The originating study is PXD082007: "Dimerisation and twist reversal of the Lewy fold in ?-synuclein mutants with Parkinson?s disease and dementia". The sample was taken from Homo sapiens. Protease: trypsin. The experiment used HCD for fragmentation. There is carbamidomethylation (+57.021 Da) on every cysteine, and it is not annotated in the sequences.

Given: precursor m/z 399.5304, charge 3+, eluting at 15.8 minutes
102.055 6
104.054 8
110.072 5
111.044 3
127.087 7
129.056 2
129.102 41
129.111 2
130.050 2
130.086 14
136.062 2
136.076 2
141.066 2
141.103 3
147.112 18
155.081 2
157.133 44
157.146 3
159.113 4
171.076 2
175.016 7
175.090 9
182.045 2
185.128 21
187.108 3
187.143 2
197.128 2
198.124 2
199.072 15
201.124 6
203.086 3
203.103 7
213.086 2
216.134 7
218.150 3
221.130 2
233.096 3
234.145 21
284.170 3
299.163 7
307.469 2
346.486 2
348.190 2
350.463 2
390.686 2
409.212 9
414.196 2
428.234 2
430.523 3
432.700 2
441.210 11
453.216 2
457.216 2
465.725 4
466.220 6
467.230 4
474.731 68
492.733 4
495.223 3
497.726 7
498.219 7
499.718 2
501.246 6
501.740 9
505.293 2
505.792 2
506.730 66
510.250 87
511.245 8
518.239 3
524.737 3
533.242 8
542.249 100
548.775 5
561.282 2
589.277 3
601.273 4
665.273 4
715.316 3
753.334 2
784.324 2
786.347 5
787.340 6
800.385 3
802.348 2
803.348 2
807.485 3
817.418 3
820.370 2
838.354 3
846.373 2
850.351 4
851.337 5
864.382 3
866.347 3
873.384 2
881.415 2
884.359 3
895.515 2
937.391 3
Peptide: LAMTREM[Oxidation]NSK
Assignment confidence: almost certain
PTMs: oxidation on M7 | Formula: C47H85N15O17S2 | Monoisotopic mass: 1195.5689 Da | Backbone bonds with an ion: 8 of 9 | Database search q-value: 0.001 | Source protein: Protein kinase C and casein kinase substrate in neurons protein 1 (PACSIN1, Q9BY11) | Residues: 169-178
Ions assigned:
m/z 147.112: y1 +K
m/z 234.145: y2 +S
m/z 348.190: y3 +N
m/z 495.223: y4 +M[Oxidation]
m/z 390.686: y6²⁺ +RE
m/z 881.415: y7 +T
m/z 441.210: y7²⁺
m/z 506.730: y8²⁺ +M
m/z 542.249: y9²⁺ +A
m/z 185.128: b2 +LA
m/z 129.102: y1-H2O
m/z 130.086: y1-NH3
m/z 216.134: y2-H2O
m/z 817.418: y7-CH4SO
m/z 864.382: y7-NH3
m/z 409.212: y7-CH4SO²⁺
m/z 432.700: y7-NH3²⁺
m/z 474.731: y8-CH4SO²⁺
m/z 497.726: y8-H2O²⁺
m/z 498.219: y8-NH3²⁺
m/z 510.250: y9-CH4SO²⁺
m/z 533.242: y9-H2O²⁺
m/z 157.133: a2
m/z 175.090: int. AM-CO
m/z 203.086: int. AM
m/z 233.096: int. MT
m/z 518.239: int. MTRE
m/z 102.055: imm(E)
m/z 104.054: imm(M)